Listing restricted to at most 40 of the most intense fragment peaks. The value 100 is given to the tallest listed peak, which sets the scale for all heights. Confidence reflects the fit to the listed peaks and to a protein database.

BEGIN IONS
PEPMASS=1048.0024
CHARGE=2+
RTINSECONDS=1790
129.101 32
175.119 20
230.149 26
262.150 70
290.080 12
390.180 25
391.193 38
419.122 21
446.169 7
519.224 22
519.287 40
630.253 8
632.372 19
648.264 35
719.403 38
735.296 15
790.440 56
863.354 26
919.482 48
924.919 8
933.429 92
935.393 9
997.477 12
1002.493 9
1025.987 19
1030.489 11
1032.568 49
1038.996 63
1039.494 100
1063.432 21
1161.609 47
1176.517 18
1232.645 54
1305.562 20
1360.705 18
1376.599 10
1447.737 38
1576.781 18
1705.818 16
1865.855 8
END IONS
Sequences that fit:
- TKC[Carbamidomethyl]EESQAELEASLKESR, firm, 99%
Modified residues: carbamidomethylation on C3
Theoretical neutral mass: 2093.9899 Da
Error: +0.2 ppm
Share of listed intensity explained: 93%
Cleavages seen: 17 of 17
Protein: Myosin-3 (MYH3, P11055)
Residues: 1459-1476
Species: Homo sapiens
Neutral mass: 2093.990 Da
Order taken from the database: none
Explained peaks:
mz,ion
1039.494,precursor-NH3 2+
933.429,y(16) 2+
262.150,y(2)
1038.996,precursor-H2O 2+
790.440,y(7)
1232.645,y(11)
1032.568,y(9)
919.482,y(8)
1161.609,y(10)
519.287,y(4)
391.193,y(3)
719.403,y(6)
1447.737,y(13)
648.264,b(5)
863.354,b(7)
230.149,b(2)
390.180,b(3)
519.224,b(4)
1063.432,b(9)
419.122,internal-C[Carbamidomethyl]EE
175.119,y(1)
1305.562,b(11)
632.372,y(5)
1360.705,y(12)
1176.517,b(10)
1576.781,y(14)
1705.818,y(15)
735.296,b(6)
290.080,internal-C[Carbamidomethyl]E
997.477,y(17) 2+
1376.599,b(12)
924.919,y(16)-NH3 2+
630.253,b(5)-H2O
1865.855,y(16)

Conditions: Source species: Homo sapiens. The digest was prepared with trypsin. The fragmentation method was HCD.